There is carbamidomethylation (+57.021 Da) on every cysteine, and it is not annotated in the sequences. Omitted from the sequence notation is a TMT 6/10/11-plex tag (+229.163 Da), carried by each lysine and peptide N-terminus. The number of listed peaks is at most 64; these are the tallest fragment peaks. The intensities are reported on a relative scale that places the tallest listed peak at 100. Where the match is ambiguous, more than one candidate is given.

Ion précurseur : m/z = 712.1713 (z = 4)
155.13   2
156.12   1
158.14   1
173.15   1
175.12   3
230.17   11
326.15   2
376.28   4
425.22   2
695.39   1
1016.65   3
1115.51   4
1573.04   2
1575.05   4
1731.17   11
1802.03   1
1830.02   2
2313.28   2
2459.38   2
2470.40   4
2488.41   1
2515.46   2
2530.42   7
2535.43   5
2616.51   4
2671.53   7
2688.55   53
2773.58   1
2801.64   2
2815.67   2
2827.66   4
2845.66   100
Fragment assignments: precursor = 2845.66, y(7) = 1731.17, whole tag = 230.17, y(1) = 376.28, b(15) = 2470.40, b(9) = 1115.51, y(5) = 1016.65, b(11) = 1830.02, y(15) = 2515.46, a(11) = 1802.03
Peptide: TSSSSSFSDKKPAKDK (prob. 0.90)
PTMs: only the fixed ones; Share of listed intensity explained: 57%; Bonds covered: 4 of 15; Protein's organism: Homo sapiens; Neutral mass: 2844.656 Da; Residues whose order the peaks leave open: S2-D9, P12-D15

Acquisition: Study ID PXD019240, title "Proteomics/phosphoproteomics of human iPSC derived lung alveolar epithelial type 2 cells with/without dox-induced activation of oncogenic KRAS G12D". Source species: Homo sapiens. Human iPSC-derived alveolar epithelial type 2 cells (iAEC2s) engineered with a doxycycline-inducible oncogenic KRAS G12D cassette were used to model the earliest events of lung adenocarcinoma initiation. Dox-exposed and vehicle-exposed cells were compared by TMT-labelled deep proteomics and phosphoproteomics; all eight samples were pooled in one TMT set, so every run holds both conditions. Recorded for this sample: strain: iPSC line with NKX2-1 GFP and SFTPC tdTomato reporters; material: iPSC-derived alveolar epithelial type 2 cells; genotype: doxycycline-inducible KRAS G12D in AAVS1; extract: whole proteome; tmt mix: doxycycline vs vehicle. Digestion protease: trypsin. What were the spectra measured on? Q Exactive HF-X. Charge deconvolution was applied to those fragments whose charge was readable.